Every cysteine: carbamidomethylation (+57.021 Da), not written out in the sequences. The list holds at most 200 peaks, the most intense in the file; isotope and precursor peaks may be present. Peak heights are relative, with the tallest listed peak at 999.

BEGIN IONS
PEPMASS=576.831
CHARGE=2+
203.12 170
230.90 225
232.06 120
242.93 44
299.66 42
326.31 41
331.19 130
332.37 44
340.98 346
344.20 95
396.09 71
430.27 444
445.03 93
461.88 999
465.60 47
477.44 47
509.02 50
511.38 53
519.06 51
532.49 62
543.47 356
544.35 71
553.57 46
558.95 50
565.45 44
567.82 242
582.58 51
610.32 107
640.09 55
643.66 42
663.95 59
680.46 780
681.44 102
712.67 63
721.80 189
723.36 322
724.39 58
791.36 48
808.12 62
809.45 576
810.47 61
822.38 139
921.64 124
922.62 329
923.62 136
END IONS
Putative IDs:
1) MVLEHLVVGR [high, 99%]
Formula: C51H89N15O13S
Calculated mass: 1151.6485 Da
Intensity explained: 79%
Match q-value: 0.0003
Order not fixed by the main ion series: G9-R10
Matched peaks: a2 203.12 | b3-H2O 326.31 | y3 331.19 | y6++ 340.98 | b3 344.20 | y4 430.27 | y8++ 461.88 | y9++ 511.38 | y5 543.47 | y5 isotope 544.35 | precursor-H2O++ 567.82 | b5 610.32 | y6 680.46 | y6 isotope 681.44 | b6 723.36 | b6 isotope 724.39 | y7-H2O 791.36 | y7 809.45 | y7 isotope 810.47 | b7 822.38 | b8 921.64 | y8 922.62 | y8 isotope 923.62

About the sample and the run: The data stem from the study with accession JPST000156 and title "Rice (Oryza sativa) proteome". The sample analysed here came from Oryza sativa. The proteins underwent trypsin digestion. Instrument used: LTQ Orbitrap. Fragments were measured at unit resolution, so match them within 0.5 m/z.